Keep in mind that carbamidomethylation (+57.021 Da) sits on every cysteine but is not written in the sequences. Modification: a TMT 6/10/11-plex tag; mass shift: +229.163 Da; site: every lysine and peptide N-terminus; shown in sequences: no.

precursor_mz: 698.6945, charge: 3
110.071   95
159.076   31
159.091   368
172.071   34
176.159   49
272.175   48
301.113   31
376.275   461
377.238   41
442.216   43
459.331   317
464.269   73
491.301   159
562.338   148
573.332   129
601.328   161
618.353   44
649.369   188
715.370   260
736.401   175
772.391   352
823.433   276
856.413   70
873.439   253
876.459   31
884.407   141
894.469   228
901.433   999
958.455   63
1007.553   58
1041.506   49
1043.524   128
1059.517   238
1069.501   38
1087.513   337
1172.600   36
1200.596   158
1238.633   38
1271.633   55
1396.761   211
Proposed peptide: FSHNGEWLASSSADK
How sure: confident, 99%
Formula: C87[13C]8H142N22[15N]2O29; Share of listed intensity explained: 85%; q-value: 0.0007; Precursor neutral mass: 2093.062 Da; Residues whose order the peaks leave open: none
Fragment ions: 901.433 (b6+), 376.275 (y1+), 159.091 (imm(W)), 772.391 (b5+), 1087.513 (b7+), 823.433 (y6+), 715.370 (b4+), 873.439 (a6+), 1059.517 (a7+), 894.469 (y7+), 649.369 (y4+), 736.401 (y5+), 601.328 (b3+), 491.301 (y2+), 1200.596 (b8+), 562.338 (y3+), 884.407 (b6-NH3+), 573.332 (a3+), 110.071 (imm(H)), 464.269 (b2+), 1007.553 (y8+), 1271.633 (b9+), 442.216 (b6-H2O++), 377.238 (b1+), 1069.501 (b7-H2O+), 1172.600 (a8+), 172.071 (int(NG)), 876.459 (y7-H2O+), 159.076 (int(AS)), 301.113 (int(NGE))

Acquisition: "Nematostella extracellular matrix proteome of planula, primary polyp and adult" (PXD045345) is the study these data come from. Derived from Nematostella vectensis. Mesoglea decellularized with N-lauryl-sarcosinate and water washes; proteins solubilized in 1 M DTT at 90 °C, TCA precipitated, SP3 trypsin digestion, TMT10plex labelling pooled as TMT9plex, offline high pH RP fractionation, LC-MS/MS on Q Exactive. The sample: material: decellularized mesoglea (extracellular matrix). The digest was prepared with trypsin. Acquired on Q Exactive.